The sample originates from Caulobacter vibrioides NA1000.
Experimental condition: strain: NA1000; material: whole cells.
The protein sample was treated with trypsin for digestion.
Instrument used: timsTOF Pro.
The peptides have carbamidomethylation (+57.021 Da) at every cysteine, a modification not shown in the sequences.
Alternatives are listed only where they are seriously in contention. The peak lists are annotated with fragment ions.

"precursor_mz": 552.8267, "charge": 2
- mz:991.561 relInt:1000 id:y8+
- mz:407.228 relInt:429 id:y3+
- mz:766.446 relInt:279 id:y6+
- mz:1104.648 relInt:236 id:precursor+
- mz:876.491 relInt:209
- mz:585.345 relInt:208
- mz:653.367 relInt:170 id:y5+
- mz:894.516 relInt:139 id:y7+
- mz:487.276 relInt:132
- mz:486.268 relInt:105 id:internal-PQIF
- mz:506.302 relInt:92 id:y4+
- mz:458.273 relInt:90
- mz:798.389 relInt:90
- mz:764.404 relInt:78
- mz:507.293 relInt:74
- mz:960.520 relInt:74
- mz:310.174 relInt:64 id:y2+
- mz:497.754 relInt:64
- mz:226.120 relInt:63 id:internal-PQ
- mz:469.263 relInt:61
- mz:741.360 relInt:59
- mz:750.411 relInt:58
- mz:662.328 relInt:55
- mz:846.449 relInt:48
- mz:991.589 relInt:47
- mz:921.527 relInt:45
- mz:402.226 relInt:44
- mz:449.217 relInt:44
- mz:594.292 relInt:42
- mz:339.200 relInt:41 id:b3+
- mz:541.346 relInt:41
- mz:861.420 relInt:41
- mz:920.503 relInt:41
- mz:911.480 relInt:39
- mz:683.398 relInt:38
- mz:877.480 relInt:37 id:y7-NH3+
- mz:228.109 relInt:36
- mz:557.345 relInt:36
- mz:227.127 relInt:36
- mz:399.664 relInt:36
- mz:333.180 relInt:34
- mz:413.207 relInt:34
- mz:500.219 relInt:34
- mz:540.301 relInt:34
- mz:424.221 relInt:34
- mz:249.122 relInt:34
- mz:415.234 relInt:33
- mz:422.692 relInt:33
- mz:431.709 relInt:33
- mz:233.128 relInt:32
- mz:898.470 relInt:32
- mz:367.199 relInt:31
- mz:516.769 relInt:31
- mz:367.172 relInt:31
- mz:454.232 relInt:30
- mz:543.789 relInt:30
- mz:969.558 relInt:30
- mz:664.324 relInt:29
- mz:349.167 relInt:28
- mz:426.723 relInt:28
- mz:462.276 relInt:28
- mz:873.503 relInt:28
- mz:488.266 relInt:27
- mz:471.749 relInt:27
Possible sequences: {"IPQIFVPYK": "99%"}
PTMs: none
Formula: C56H85N11O12
Matched intensity: 50%
Bonds covered: 7 of 8
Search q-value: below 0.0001
Protein match: Family 67 glycosyl hydrolase protein (CCNA_00578, A0A0H3C783)
Measured neutral mass: 1103.639 Da
Order not fixed by the main ion series: Y8-K9